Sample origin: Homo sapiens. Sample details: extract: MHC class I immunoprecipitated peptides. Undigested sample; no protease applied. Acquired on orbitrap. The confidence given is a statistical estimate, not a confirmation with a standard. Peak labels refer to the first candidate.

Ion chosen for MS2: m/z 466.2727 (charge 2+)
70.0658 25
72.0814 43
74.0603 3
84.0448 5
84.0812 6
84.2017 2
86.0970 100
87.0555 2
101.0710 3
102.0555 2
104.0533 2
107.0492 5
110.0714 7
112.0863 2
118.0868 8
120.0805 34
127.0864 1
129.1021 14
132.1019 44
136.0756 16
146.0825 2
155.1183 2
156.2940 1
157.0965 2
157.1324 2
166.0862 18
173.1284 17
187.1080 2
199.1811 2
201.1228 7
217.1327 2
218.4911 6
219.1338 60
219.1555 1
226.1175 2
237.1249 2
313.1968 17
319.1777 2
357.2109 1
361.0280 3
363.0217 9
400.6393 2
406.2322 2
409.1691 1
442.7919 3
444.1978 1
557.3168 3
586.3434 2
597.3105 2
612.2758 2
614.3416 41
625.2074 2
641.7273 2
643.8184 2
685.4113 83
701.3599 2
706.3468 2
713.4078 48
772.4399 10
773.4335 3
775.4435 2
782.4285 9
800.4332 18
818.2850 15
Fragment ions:
imm P: 70.0658
imm V: 72.0814
imm L/I: 86.0970
imm R-NH3: 112.0863
imm F: 120.0805
a2: 129.1021
y1: 132.1019
b2: 157.0965
int VS: 187.1080
y2-H2O: 201.1228
y2: 219.1338
b3: 313.1968
b7(2+): 357.2109
b5: 557.3168
a6: 586.3434
b6-NH3: 597.3105
b6: 614.3416
a7: 685.4113
b7: 713.4078
a8: 772.4399
y7: 775.4435
b8-H2O: 782.4285
b8: 800.4332
Leading candidate: GVRPFGVSL (confidence 0.99)
Calculated monoisotopic mass: 930.5287 Da
Bonds covered: 6 of 8
Precursor neutral mass: 930.531 Da
Order not fixed by the main ion series: G1-V2, P4-F5